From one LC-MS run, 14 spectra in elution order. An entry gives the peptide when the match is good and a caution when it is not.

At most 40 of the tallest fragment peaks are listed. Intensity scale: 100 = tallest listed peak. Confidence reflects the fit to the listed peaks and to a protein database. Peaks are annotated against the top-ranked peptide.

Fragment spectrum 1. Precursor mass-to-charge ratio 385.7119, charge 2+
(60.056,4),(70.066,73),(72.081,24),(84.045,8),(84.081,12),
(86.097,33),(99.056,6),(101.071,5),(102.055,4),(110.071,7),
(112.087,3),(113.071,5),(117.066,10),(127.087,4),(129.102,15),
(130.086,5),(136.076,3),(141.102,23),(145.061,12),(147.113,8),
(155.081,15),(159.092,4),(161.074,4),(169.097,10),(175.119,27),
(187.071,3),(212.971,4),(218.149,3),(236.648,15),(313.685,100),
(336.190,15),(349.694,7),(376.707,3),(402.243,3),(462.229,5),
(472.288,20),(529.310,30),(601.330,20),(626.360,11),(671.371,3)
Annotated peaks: y1 +R = 175.119; y4 +PTV = 472.288; y4(2+) = 236.648; y5 +G = 529.310; y6 +P = 626.360; y6(2+) = 313.685; b2 +GS = 145.061; a2 = 117.066; precursor-H2O(2+) = 376.707; internal PG-CO = 127.087; internal PG = 155.081; Imm-P = 70.066; Imm-V = 72.081; Imm-R-NH3 = 112.087
Match: GSPGPTVR
Reliability: very likely, 95%
Modifications: none
Cleavages seen: 4 of 7
Species: Bos taurus

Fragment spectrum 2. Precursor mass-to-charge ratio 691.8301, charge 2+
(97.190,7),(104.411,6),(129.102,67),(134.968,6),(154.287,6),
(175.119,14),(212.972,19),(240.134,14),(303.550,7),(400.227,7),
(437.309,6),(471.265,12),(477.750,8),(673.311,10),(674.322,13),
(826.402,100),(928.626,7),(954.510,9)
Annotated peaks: y1 +R = 175.119; y3 +PQ = 400.227; y4 +A = 471.265; y7 +PEE = 826.402; y8 +K = 954.510; y8(2+) = 477.750
Match: (pyro)-QSTEKPEEAPQR
Reliability: very likely, 90%
Modifications: cyclisation to pyroglutamate on the N-terminus
Cleavages seen: 5 of 11
Species: Bos taurus

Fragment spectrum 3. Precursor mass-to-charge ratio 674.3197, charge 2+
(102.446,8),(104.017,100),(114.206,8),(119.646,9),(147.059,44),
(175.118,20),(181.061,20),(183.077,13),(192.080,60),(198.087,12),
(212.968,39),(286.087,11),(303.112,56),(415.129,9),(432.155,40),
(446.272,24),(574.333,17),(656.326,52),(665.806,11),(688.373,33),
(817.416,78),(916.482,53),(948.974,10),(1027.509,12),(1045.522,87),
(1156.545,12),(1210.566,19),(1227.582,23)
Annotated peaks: y1 +R = 175.118; y4 +GTL = 446.272; y5 +Q = 574.333; y6 +N = 688.373; y7 +E = 817.416; y8 +V = 916.482; y9 +E = 1045.522; b2 +C(pam)Q = 303.112; b3 +E = 432.155; y9-H2O = 1027.509; b2-NH3 = 286.087; b3-NH3 = 415.129; a1 = 147.059; precursor-NH3(2+) = 665.806
Match: C(pam)QEVENQGTLR
Reliability: near certain, 99%
Modifications: propionamide on C1
Cleavages seen: 7 of 10
Species: Bos taurus

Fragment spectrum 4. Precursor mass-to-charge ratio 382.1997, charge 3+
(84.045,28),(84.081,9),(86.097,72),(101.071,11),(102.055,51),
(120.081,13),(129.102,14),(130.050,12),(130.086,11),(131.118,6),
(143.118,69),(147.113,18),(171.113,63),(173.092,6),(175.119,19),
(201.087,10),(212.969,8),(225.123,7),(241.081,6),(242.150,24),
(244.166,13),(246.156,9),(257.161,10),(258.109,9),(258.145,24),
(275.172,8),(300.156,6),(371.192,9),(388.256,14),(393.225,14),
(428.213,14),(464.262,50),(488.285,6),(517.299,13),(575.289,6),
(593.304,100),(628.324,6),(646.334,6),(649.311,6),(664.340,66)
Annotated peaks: y1 +K = 147.113; y2 +Q = 275.172; y3 +L = 388.256; y4 +E = 517.299; y5 +E = 646.334; b2 +IQ = 242.150; b3 +E = 371.192; b4 +G = 428.213; y1-H2O = 129.102; y1-NH3 = 130.086; y2-H2O = 257.161; y2-NH3 = 258.145; y5-H2O = 628.324; b2-NH3 = 225.123; internal EGA = 258.109; Imm-E-H2O = 84.045; Imm-K-NH3 = 84.081; Imm-L/I = 86.097; Imm-Q = 101.071; Imm-E = 102.055
Match: IQEGAEELQK
Reliability: near certain, 99%
Modifications: none
Cleavages seen: 8 of 9
Species: Bos taurus
Likely also present: VAEAFAR/2 at m/z 382.21, with b2 = 171.113; y1 = 175.119; y2 = 246.156; b3 = 300.156; y3 = 393.225; y4 = 464.262; y5 = 593.304; y6 = 664.340

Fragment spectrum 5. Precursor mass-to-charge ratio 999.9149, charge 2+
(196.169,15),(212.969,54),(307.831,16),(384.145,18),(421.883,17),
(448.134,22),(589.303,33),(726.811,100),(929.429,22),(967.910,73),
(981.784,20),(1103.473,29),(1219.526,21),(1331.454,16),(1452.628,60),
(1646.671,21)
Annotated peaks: y6 = 589.303; y10 = 929.429; y11 +C(pam) = 1103.473; y14 +PHD = 1452.628; y14(2+) = 726.811; b3 +(ac)-M(ox)EE = 448.134; precursor-CH4SO(2+) = 967.910
Match: (ac)-M(ox)EEVPHDC(pam)PGADSAQAGR
Reliability: very likely, 90%
Modifications: acetylation on the N-terminus, oxidation on M1 and propionamide on C8
Cleavages seen: 5 of 17
Species: Bos taurus

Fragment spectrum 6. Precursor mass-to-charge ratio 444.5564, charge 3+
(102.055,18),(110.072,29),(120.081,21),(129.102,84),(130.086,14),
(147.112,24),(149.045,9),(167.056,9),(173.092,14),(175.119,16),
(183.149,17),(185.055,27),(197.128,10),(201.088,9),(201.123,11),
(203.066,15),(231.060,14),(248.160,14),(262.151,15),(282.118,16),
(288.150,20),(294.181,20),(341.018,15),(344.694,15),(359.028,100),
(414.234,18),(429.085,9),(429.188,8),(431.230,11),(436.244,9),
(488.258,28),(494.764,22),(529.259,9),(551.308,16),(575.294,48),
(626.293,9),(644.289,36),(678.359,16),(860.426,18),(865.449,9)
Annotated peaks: y1 +K = 147.112; y2 +F = 294.181; y4 +GH = 488.258; y5 +S = 575.294; y5(2+) = 288.150; y6(2+) +L = 344.694; y8 +GD = 860.426; y9(2+) +K = 494.764; y10(2+) +L = 551.308; b2 +DD = 231.060; b5 +LKG = 529.259; b6 +D = 644.289; y1-H2O = 129.102; y1-NH3 = 130.086; a2 = 203.066; internal LS = 201.123; internal SGH = 282.118; internal DLKG = 414.234; internal SGHF = 429.188; Imm-H = 110.072; Imm-F = 120.081
Match: DDLKGDLSGHFK
Reliability: near certain, 99%
Modifications: none
Cleavages seen: 9 of 11

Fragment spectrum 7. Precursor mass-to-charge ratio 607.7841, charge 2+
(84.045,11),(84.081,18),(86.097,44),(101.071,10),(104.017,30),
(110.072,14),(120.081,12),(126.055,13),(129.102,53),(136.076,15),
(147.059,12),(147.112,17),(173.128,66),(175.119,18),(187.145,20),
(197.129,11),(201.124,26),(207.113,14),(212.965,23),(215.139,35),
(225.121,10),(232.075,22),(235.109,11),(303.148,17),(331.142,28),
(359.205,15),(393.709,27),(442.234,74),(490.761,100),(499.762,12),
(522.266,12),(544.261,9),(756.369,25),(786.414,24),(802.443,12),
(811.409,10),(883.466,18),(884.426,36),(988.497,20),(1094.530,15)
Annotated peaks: y1 +R = 175.119; y3 +SP = 359.205; y4 +Y = 522.266; y6 +SF = 756.369; y7 +Q = 884.426; b2 +C(pam)G = 232.075; b3 +V = 331.142; a1 = 147.059; a3 = 303.148; Imm-Q-NH3 = 84.045; Imm-Q = 101.071; Imm-F = 120.081; Imm-Y = 136.076
Match: C(pam)GVQSFYSPR
Reliability: near certain, 99%
Modifications: propionamide on C1
Cleavages seen: 6 of 9
Species: Bos taurus

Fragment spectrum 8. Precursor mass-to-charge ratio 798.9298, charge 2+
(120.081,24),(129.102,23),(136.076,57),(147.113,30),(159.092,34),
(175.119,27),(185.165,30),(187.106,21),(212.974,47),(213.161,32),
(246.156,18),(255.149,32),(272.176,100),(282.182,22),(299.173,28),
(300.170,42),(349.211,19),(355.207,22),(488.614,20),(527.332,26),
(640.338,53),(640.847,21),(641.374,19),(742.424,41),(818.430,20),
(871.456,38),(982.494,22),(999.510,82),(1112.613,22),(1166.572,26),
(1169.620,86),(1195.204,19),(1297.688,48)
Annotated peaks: y1 +R = 175.119; y2 +A = 246.156; y5 +PAL = 527.332; y6 +N = 641.374; y7 +T = 742.424; y8 +E = 871.456; y9 +Q = 999.510; y10 +L = 1112.613; y11 +G = 1169.620; y12 +Q = 1297.688; b2 +WI = 300.170; y9-NH3 = 982.494; y12-H2O(2+) = 640.338; a2 = 272.176; internal PAL = 282.182; internal IQG = 299.173; Imm-W = 159.092
Match: WIQGLQETNPALAR
Reliability: near certain, 99%
Modifications: none
Cleavages seen: 10 of 13
Species: Bos taurus

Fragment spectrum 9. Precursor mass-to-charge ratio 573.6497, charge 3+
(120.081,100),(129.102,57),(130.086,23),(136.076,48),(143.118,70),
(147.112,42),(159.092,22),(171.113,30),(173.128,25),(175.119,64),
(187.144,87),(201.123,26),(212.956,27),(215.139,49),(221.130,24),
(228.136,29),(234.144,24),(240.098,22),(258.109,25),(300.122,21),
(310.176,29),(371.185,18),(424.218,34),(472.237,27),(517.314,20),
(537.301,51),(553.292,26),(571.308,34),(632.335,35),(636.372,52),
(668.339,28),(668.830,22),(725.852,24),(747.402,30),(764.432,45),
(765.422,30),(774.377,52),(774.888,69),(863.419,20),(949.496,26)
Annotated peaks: y1 +K = 147.112; y2 +Y = 310.176; y3 +N = 424.218; y4 +I = 537.301; y5 +V = 636.372; y6 +Q = 764.432; b2 +TL = 215.139; b4 +EQ = 472.237; b5 +V = 571.308; y1-H2O = 129.102; y1-NH3 = 130.086; y6-NH3 = 747.402; b5-H2O = 553.292; a2 = 187.144; Imm-Y = 136.076
Match: TLEQVPSSIQVINYK
Reliability: near certain, 99%
Modifications: none
Cleavages seen: 9 of 14
Species: Bos taurus

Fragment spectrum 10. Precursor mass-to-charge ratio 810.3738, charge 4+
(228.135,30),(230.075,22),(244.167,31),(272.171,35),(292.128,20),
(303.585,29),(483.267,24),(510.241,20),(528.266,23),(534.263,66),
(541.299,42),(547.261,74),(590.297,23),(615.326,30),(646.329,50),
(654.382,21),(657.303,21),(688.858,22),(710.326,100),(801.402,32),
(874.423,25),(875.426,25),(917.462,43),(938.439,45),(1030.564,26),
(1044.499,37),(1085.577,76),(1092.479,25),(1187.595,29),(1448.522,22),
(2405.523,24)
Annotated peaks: y2 +PR = 272.171; y5 +GAM(ox) = 547.261; y6 +Y = 710.326; y8 +EV = 938.439; b5 = 528.266; b6 +E = 657.303; y5-CH4SO = 483.267; y6-CH4SO = 646.329; internal YGA = 292.128
Match: VAEDLESEGLM(ox)AEEVQAVQQQEVYGAM(ox)PR
Reliability: toss-up, 60%
Next best: something else, toss-up, 40%

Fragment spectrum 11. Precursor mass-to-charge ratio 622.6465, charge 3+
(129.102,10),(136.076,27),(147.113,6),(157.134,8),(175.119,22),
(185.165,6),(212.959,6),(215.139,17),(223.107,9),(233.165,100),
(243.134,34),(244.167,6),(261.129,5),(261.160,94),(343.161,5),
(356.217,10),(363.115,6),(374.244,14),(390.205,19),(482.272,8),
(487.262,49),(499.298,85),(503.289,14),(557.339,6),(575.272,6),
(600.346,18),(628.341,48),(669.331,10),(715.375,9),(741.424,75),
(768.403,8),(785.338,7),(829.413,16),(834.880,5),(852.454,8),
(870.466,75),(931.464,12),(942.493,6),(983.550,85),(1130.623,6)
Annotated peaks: y1 +R = 175.119; y3 +SQ = 390.205; y4 +P = 487.262; y5 +L = 600.346; y6 +D = 715.375; y7 +N = 829.413; y8 +L = 942.493; b5 = 575.272; a2 = 185.165; Imm-Y = 136.076
Match: LVC(pam)GMVSYLNDLPSQR
Reliability: near certain, 99%
Modifications: propionamide on C3
Cleavages seen: 8 of 15
Species: Bos taurus
Likely also present: LFLELEPQVR/2 at m/z 622.35, with b2 = 261.160; b3 = 374.244; y4 = 499.298; b4 = 503.289; y5 = 628.341; y6 = 741.424; y7 = 870.466; y8 = 983.550; y9 = 1130.623

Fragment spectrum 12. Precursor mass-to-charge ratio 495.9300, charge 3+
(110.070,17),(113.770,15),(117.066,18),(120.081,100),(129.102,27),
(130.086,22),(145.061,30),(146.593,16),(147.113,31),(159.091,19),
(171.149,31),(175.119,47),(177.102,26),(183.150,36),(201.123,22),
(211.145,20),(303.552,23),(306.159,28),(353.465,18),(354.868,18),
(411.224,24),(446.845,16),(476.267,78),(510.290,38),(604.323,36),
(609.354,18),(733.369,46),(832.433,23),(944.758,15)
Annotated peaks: y1 +R = 175.119; y2 +M = 306.159; y4 +GI = 476.267; y5 +Q = 604.323; y6 +E = 733.369; y7 +V = 832.433; b2 +GS = 145.061; a2 = 117.066; internal PLAE = 411.224; internal PLAEV = 510.290
Match: GSPLAEVVEQGIMR
Reliability: near certain, 99%
Modifications: none
Cleavages seen: 7 of 13
Species: Bos taurus

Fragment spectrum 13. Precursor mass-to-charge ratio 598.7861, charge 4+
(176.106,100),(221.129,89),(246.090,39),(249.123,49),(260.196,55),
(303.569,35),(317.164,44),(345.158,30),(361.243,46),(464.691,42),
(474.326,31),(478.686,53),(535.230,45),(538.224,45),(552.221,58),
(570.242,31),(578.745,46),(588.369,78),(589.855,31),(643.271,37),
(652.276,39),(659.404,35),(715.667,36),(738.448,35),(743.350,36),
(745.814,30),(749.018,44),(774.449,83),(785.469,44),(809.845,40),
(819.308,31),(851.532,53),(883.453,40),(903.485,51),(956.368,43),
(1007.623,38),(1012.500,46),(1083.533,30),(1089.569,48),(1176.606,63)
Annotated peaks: y2 +IK = 260.196; y3 +T = 361.243; y4 +L = 474.326; y5 +N = 588.369; y6 +W = 774.449; y7 +E = 903.485; y8 +W = 1089.569; y9 +S = 1176.606; y18(3+) = 749.018; b2 +FT = 249.123; b9(2+) = 552.221; b11(2+) +LS = 652.276; b13(2+) +WE = 809.845; b11-H2O(2+) = 643.271; a2 = 221.129
Match: FTDDDRTDHLSWEWNLTIK
Reliability: near certain, 99%
Modifications: none
Cleavages seen: 11 of 18
Species: Bos taurus

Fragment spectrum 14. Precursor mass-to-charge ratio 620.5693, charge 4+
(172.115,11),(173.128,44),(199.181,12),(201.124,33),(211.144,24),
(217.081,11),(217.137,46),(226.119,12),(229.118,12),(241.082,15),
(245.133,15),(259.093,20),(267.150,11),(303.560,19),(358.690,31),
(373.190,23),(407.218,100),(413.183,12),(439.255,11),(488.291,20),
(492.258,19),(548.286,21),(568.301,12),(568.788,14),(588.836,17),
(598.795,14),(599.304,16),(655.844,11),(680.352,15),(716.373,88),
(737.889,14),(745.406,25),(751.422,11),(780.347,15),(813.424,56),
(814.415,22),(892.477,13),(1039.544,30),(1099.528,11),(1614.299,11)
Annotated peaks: y4 = 548.286; y6 +PA = 716.373; y6(2+) = 358.690; y7 +P = 813.424; y7(2+) = 407.218; b2 +MI = 245.133; b3 +Q = 373.190; b8 = 1099.528; b9(2+) +P = 598.795; a2 = 217.137; internal PL = 211.144; internal VE = 229.118; internal EE-H2O = 241.082; internal EE = 259.093; internal PWE = 413.183; internal EPLV = 439.255; internal PLVEE = 568.301
Match: MIQWKPWEPLVEEPPASQWK
Reliability: very likely, 90%
Modifications: none
Cleavages seen: 7 of 19
Species: Bos taurus
Likely also present: TVFFWAPIMK/2 at m/z 620.33, with b2 = 201.124; y4 = 488.291; y6 = 745.406; y7 = 892.477; y8 = 1039.544

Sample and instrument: Source species: Bos taurus. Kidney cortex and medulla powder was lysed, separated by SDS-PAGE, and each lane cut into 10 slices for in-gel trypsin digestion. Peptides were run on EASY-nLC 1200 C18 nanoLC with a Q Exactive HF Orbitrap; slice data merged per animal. Sample conditions: strain: German Holstein; material: kidney cortex and medulla; medium: total mixed ration, 15% crude protein. Digest: trypsin. Spectra were acquired on Q Exactive HF.